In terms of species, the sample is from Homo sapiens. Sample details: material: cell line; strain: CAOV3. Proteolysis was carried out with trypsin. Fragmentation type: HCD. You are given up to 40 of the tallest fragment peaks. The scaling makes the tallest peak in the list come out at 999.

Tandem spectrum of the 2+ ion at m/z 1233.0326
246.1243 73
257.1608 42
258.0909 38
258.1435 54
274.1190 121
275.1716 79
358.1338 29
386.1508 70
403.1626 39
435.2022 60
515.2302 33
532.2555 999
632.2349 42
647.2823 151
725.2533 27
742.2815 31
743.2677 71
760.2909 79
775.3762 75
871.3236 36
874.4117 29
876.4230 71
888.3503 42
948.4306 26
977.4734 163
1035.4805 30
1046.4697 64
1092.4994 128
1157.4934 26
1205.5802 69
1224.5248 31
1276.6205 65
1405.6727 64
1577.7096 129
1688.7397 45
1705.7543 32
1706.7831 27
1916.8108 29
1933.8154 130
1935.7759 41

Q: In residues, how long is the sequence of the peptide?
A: 21 residues long.

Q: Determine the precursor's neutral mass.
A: That works out to 2464.051 Da: (m/z − 1.00728) × 2.

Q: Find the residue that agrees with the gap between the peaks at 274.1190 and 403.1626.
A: For a gap of 129.0436, the match is glutamate (E), with residue mass 129.0426.

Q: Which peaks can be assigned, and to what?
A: y(2) +QK 275.1716, y(3) +C[Carbamidomethyl] 435.2022, y(4) +P 532.2555, y(5) +D 647.2823, y(6) +K 775.3762, y(7) +T 876.4230, y(8) +T 977.4734, y(9) +D 1092.4994, y(10) +L 1205.5802, y(11) +A 1276.6205, y(12) +E 1405.6727, y(14) +GD 1577.7096, b(2) +SW 274.1190, b(3) +E 403.1626, b(5) +DN 632.2349, b(6) +Q 760.2909, b(7) +Q 888.3503, b(17) 1933.8154, y(2)-H2O 257.1608, y(2)-NH3 258.1435, y(4)-NH3 515.2302, y(15)-NH3 1688.7397, b(6)-H2O 742.2815, b(6)-NH3 743.2677, b(7)-NH3 871.3236, a(2) 246.1243, prec-NH3++ 1224.5248, internal-PC[Carbamidomethyl] 258.0909, internal-DNQ 358.1338, internal-PC[Carbamidomethyl]Q 386.1508

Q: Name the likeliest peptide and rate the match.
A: SWEDNQQGDEALDTTKDPC[Carbamidomethyl]QK - 0.99

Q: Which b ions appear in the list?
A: b2, b3, b5, b6, b7 and b17.